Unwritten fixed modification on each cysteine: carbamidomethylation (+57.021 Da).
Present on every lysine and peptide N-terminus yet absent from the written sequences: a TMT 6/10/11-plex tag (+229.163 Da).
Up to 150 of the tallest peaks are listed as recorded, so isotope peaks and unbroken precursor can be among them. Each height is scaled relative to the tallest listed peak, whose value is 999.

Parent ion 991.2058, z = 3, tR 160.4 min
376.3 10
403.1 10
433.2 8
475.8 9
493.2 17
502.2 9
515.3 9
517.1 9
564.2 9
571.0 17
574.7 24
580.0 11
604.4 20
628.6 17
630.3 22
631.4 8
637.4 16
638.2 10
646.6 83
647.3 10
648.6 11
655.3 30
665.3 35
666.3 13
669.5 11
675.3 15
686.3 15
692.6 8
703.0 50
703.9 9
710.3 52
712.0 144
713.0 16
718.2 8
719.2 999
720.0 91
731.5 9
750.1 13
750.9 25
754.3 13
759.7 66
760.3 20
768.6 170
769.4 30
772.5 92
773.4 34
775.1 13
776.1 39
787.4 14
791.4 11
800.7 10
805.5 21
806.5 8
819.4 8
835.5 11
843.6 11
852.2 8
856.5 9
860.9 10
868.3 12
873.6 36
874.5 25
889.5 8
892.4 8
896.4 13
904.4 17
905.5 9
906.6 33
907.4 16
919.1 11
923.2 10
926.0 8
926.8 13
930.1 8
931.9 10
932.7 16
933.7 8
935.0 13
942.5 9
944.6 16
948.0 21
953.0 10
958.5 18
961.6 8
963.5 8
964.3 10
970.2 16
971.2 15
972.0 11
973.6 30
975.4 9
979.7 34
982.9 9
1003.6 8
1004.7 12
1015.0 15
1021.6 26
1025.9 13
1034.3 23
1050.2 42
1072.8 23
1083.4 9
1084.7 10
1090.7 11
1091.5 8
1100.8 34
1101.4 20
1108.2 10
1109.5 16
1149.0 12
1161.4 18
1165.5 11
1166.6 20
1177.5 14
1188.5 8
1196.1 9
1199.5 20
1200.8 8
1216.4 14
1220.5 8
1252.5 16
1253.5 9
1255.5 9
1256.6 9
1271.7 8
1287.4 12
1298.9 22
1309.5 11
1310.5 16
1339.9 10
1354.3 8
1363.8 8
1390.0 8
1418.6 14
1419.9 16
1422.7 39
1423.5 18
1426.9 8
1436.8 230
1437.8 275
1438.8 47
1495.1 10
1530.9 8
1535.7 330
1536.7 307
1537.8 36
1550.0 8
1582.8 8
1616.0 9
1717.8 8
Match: SSSLNSTDSGSGLLPPGLQATPELGK - secure, 99%
Elemental formula: C122[13C]8H217N31[15N]2O45; Theoretical neutral mass: 2970.5915 Da; Precursor error: +1.4 ppm; Cleavages seen: 10 of 25; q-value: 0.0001; Species: Homo sapiens; Precursor neutral mass: 2970.596 Da
Peak assignments: y12 2+ at 719.2 | b14 at 1535.7 | b14 isotope at 1536.7 | y12 at 1436.8 | b14 2+ at 768.6 | b13 2+ at 712.0 | y5 at 772.5 | b12-H2O 2+ at 646.6 | b13-H2O 2+ at 703.0 | b20 2+ at 1050.2 | b13 at 1422.7 | y6 at 873.6 | y5 isotope at 773.4 | b21 2+ at 1100.8 | b7 at 906.6 | b8 at 1021.6 | y6 isotope at 874.5 | y8 at 1072.8 | b25 2+ at 1298.9 | b6 at 805.5 | b4 at 604.4 | b13 isotope at 1423.5 | b7 isotope at 907.4 | b6 isotope at 806.5

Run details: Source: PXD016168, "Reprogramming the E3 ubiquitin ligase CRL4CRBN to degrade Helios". The sample was prepared from Homo sapiens. Experimental condition: run type: fraction series; strain: Jurkat; material: cells; health: T-cell acute lymphoblastic leukemia cell line; time: 4 hours; tmt channels: vehicle (DMSO) x3, ALV1 1 µM, ALV2 1 µM; fraction: 3. Digested with trypsin. Peptides were fragmented with CID and the spectra were recorded on Orbitrap Fusion Lumos. Fragments were measured at unit resolution, so match them within 0.5 m/z.